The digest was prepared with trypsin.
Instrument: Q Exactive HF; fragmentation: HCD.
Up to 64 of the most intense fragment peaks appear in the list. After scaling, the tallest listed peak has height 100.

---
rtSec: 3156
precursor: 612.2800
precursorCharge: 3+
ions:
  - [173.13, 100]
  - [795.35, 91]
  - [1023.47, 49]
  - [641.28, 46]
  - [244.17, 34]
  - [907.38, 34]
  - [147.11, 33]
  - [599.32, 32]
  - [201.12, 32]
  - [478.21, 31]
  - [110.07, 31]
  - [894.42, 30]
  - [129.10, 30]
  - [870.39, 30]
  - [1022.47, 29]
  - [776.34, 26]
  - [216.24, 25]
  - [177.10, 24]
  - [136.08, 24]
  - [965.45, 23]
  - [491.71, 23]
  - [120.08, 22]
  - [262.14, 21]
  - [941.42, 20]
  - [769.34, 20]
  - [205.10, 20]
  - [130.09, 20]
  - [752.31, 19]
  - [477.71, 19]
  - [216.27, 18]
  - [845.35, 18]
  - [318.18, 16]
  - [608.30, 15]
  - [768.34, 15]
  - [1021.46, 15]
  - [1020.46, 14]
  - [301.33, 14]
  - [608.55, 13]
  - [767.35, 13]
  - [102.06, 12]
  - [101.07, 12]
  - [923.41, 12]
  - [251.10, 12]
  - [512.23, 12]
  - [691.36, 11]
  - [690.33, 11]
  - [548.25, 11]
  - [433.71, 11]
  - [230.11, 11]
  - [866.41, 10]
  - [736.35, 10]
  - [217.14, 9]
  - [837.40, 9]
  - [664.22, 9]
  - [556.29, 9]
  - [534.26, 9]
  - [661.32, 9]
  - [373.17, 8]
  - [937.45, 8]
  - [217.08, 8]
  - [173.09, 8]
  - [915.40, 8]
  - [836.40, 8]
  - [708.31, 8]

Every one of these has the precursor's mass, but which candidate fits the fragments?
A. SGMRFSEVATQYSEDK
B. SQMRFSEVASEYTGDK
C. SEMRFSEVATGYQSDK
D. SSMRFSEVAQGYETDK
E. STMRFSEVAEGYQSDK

SGMRFSEVATQYSEDK, choice A.

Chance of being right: 99%
Fragment matches:
b7	795.35
y9-NH3	1023.47
y5	641.28
y1	147.11
y4	478.21
b8	894.42
y1-H2O	129.10
y7	870.39
y9-H2O	1022.47
imm(Y)	136.08
b9	965.45
imm(F)	120.08
y2	262.14
y8	941.42
y6	769.34
y1-NH3	130.09
y6-NH3	752.31
a7	767.35
imm(E)	102.06
imm(Q)	101.07
y8-H2O	923.41
internal-YS	251.10
y9-NH3^2	512.23
internal-TQ	230.11
y3-H2O	373.17
a9	937.45
internal-SE	217.08
internal-AT	173.09